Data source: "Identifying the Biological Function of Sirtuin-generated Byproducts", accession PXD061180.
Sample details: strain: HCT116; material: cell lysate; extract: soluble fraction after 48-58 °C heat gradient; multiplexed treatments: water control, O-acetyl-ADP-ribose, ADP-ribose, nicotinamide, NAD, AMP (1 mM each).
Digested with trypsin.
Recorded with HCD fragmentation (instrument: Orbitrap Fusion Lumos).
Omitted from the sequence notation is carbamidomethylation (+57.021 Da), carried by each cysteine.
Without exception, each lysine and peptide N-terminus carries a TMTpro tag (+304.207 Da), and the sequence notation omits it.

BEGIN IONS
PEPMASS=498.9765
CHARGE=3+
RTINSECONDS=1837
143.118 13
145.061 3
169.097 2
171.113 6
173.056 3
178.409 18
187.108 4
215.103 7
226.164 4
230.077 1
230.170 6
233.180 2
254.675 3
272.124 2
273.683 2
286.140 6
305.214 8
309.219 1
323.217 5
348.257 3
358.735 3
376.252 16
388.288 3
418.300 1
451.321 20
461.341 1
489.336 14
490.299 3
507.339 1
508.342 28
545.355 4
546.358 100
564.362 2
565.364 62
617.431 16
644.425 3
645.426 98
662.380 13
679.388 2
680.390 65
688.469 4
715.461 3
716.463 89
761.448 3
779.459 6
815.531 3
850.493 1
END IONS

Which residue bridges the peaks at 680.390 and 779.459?
The observed gap, 99.069, agrees with the residue mass of valine (V), 99.068.

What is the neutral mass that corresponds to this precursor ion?
Multiplying (m/z − 1.00728) by 3 gives a neutral mass of 1493.908 Da.

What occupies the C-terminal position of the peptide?
Lysine, symbol K.

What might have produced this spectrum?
{"ALGVAVDGGK": "99%"}

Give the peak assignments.
* 451.321 = y1
* 226.164 = y1++
* 508.342 = y2
* 254.675 = y2++
* 565.364 = y3
* 680.390 = y4
* 779.459 = y5
* 850.493 = y6
* 376.252 = b1
* 489.336 = b2
* 546.358 = b3
* 645.426 = b4
* 716.463 = b5
* 815.531 = b6
* 662.380 = y4-H2O
* 761.448 = y5-H2O
* 348.257 = a1
* 461.341 = a2
* 617.431 = a4
* 688.469 = a5
* 143.118 = int LG-CO
* 145.061 = int DG-CO
* 171.113 = int LG
* 173.056 = int DG
* 187.108 = int VD-CO
* 215.103 = int VD
* 230.077 = int DGG
* 272.124 = int VDG
* 286.140 = int AVD
* 305.214 = cleaved tag